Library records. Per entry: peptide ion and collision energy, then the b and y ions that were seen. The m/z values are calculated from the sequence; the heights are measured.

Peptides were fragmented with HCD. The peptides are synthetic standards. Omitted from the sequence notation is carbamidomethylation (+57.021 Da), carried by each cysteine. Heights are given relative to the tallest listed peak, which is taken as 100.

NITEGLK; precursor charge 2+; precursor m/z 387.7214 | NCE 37
```
    147.113|93 [y1]
    228.134|6 [b2]
    260.197|28 [y2]
    274.158|1 [y5(2+)]
    317.218|100 [y3]
    329.182|2 [b3]
    446.261|33 [y4]
    547.309|73 [y5]
    660.393|4 [y6]
```

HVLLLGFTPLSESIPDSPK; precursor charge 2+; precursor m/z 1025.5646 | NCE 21
```
    237.135|60 [b2]
    244.166|11 [y2]
    331.198|17 [y3]
    350.219|30 [b3]
    446.225|2 [y4]
    463.303|62 [b4]
    543.277|100 [y5]
    576.387|100 [b5]
    633.408|33 [b6]
    656.361|3 [y6]
    743.393|9 [y7]
    780.477|47 [b7]
    794.417|2 [y15(2+)]
    872.436|4 [y8]
    881.524|68 [b8]
    907.501|9 [y17(2+)]
    957.035|3 [y18(2+)]
    959.468|6 [y9]
    1091.661|4 [b10]
    1169.605|75 [y11]
    1270.652|45 [y12]
    1307.736|5 [b12]
    1394.768|2 [b13]
    1417.721|26 [y13]
    1474.742|92 [y14]
    1507.852|42 [b14]
    1587.826|34 [y15]
    1700.911|17 [y16]
    1719.932|8 [b16]
    1806.964|4 [b17]
    1813.995|33 [y17]
```

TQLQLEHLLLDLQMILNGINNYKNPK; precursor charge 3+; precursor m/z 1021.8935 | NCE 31
```
    147.113|33 [y1]
    230.114|50 [b2]
    244.166|47 [y2]
    343.198|28 [b3]
    358.208|52 [y3]
    482.267|14 [b8(2+)]
    637.846|18 [y11(2+)]
    652.864|55 [b11(2+)]
    709.406|32 [b12(2+)]
    773.435|25 [b13(2+)]
    838.956|56 [b14(2+)]
    877.453|19 [y7]
    963.526|28 [b8]
    990.537|100 [y8]
    994.535|44 [y17(2+)]
    1047.558|43 [y9]
    1076.610|29 [b9]
    1161.601|54 [y10]
    1189.694|23 [b10]
    1304.721|31 [b11]
    1417.783|34 [y24(2+)]
    1417.805|34 [b12]
```

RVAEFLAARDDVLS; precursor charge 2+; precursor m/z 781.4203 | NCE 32
```
    219.134|4 [y2]
    256.177|2 [b2]
    327.214|2 [b3]
    394.227|2 [b7(2+)]
    429.745|1 [b8(2+)]
    456.257|10 [b4]
    507.796|7 [b9(2+)]
    565.309|25 [b10(2+)]
    603.325|3 [b5]
    622.823|100 [b11(2+)]
    672.357|18 [b12(2+)]
    704.357|1 [y6]
    716.409|6 [b6]
    728.899|28 [b13(2+)]
    775.394|2 [y7]
    787.446|8 [b7]
    846.432|3 [y8]
    858.483|5 [b8]
    959.516|2 [y9]
    1106.584|7 [y10]
    1235.627|2 [y11]
    1306.664|5 [y12]
    1405.732|5 [y13]
```

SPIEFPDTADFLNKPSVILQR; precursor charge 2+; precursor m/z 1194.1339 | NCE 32
```
    175.119|13 [y1]
    185.092|23 [b2]
    298.176|28 [b3]
    303.178|9 [y2]
    416.262|16 [y3]
    427.219|96 [b4]
    529.346|12 [y4]
    574.287|40 [b5]
    628.414|3 [y5]
    657.898|3 [y11(2+)]
    671.340|3 [b6]
    715.446|5 [y6]
    750.930|2 [y13(2+)]
    786.367|3 [b7]
    801.454|9 [y14(2+)]
    812.499|100 [y7]
    858.968|3 [y15(2+)]
    887.415|3 [b8]
    907.494|55 [y16(2+)]
    940.594|23 [y8]
    958.452|2 [b9]
    981.028|32 [y17(2+)]
    1045.549|13 [y18(2+)]
    1054.637|30 [y9]
    1073.479|6 [b10]
    1102.092|3 [y19(2+)]
    1150.618|3 [y20(2+)]
    1167.721|19 [y10]
    1220.547|2 [b11]
    1314.789|33 [y11]
    1333.631|2 [b12]
    1429.816|16 [y12]
    1500.853|13 [y13]
    1575.769|2 [b14]
    1601.901|15 [y14]
    1716.928|7 [y15]
    1813.981|60 [y16]
    1961.049|8 [y17]
```

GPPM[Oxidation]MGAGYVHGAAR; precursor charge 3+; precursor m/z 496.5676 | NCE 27
```
    155.081|19 [b2]
    175.119|4 [y1]
    252.134|2 [b3]
    256.140|9 [y5(2+)]
    374.215|12 [y4]
    399.170|3 [b4]
    415.717|3 [y8(2+)]
    451.236|1 [y9(2+)]
    479.746|11 [y10(2+)]
    511.274|12 [y5]
    530.210|3 [b5]
    545.267|10 [y11(2+)]
    610.342|3 [y6]
    618.784|11 [y12(2+)]
    667.311|100 [y13(2+)]
    773.405|1 [y7]
    830.427|6 [y8]
    901.464|3 [y9]
    958.485|6 [y10]
    1089.526|8 [y11]
```

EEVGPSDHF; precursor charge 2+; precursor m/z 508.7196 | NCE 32
```
    166.086|5 [y1]
    259.092|38 [b2]
    301.632|28 [y5(2+)]
    303.145|23 [y2]
    330.143|9 [y6(2+)]
    358.161|2 [b3]
    379.677|3 [y7(2+)]
    418.172|8 [y3]
    505.204|15 [y4]
    602.257|42 [y5]
    659.278|100 [y6]
    758.347|32 [y7]
```

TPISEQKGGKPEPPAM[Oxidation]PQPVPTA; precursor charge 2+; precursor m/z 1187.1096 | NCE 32
```
    199.108|51 [b2]
    288.155|100 [y3]
    387.224|32 [y4]
    612.335|59 [y6]
    709.388|25 [y7]
    832.919|10 [b16(2+)]
    881.446|69 [b17(2+)]
    994.001|59 [b19(2+)]
    1024.513|76 [y10]
    1043.536|96 [b20(2+)]
    1123.611|57 [b11]
    1250.609|12 [y12]
    1349.706|92 [b13]
    1761.884|20 [b17]
```

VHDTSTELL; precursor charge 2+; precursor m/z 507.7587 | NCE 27
```
    132.102|33 [y1]
    237.135|6 [b2]
    245.186|23 [y2]
    352.162|4 [b3]
    374.229|1 [y3]
    385.669|2 [b7(2+)]
    453.209|6 [b4]
    540.241|5 [b5]
    641.289|8 [b6]
    770.332|100 [b7]
    883.416|35 [b8]
```

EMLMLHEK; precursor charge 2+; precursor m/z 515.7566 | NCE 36
```
    147.113|14 [y1]
    261.090|32 [b2]
    276.155|27 [y2]
    329.173|4 [y5(2+)]
    374.174|9 [b3]
    385.715|6 [y6(2+)]
    413.214|100 [y3]
    505.215|1 [b4]
    526.298|77 [y4]
    657.339|91 [y5]
    755.358|2 [b6]
    770.423|67 [y6]
    901.463|7 [y7]
```

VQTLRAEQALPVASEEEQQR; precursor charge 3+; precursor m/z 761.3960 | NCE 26
```
    175.119|4 [y1]
    228.134|9 [b2]
    303.178|4 [y2]
    329.182|1 [b3]
    399.727|1 [b7(2+)]
    409.686|1 [y6(2+)]
    431.236|6 [y3]
    453.202|1 [y7(2+)]
    463.756|23 [b8(2+)]
    488.720|1 [y8(2+)]
    499.275|71 [b9(2+)]
    555.817|19 [b10(2+)]
    560.279|9 [y4]
    586.781|100 [y10(2+)]
    598.367|2 [b5]
    604.343|9 [b11(2+)]
    643.323|6 [y11(2+)]
    653.878|3 [b12(2+)]
    669.404|1 [b6]
    689.321|14 [y5]
    732.912|1 [b14(2+)]
    798.447|3 [b7]
    818.364|9 [y6]
    861.955|1 [b16(2+)]
    905.396|31 [y7]
    920.961|1 [y16(2+)]
    926.505|4 [b8]
    976.433|33 [y8]
    997.543|34 [b9]
    1028.027|4 [y18(2+)]
    1075.501|8 [y9]
    1110.627|67 [b10]
    1172.554|83 [y10]
    1285.638|1 [y11]
    1306.748|2 [b12]
    1377.785|1 [b13]
```

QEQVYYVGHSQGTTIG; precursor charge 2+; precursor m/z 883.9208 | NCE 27
```
    189.123|31 [y2]
    258.108|70 [b2]
    290.171|11 [y3]
    386.167|99 [b3]
    485.235|60 [b4]
    576.299|10 [y6]
    648.299|21 [b5]
    663.331|12 [y7]
    789.863|12 [b14(2+)]
    800.390|13 [y8]
    811.362|18 [b6]
    857.411|99 [y9]
    910.430|21 [b7]
    956.480|49 [y10]
    1104.511|11 [b9]
    1119.543|78 [y11]
    1282.606|100 [y12]
    1381.675|40 [y13]
    1509.733|16 [y14]
```

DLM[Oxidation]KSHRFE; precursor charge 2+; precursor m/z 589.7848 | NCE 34
```
    148.060|100 [y1]
    229.118|42 [b2]
    295.129|9 [y2]
    376.154|18 [b3]
    402.212|20 [y6(2+)]
    442.724|12 [b7(2+)]
    451.230|24 [y3]
    475.729|62 [y7(2+)]
    516.258|22 [b8(2+)]
    532.271|35 [y8(2+)]
    588.289|46 [y4]
    591.281|5 [b5]
    675.321|94 [y5]
    803.416|62 [y6]
    950.451|14 [y7]
```

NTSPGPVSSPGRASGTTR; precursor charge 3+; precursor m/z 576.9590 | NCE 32
```
    175.119|1 [y1]
    216.098|19 [b2]
    303.130|3 [b3]
    451.744|2 [y9(2+)]
    495.260|3 [y10(2+)]
    538.776|9 [y11(2+)]
    588.310|3 [y12(2+)]
    592.305|1 [y6]
    636.836|15 [y13(2+)]
    665.347|23 [y14(2+)]
    713.873|100 [y15(2+)]
    740.357|1 [b8]
    757.390|28 [y16(2+)]
    807.913|2 [y17(2+)]
```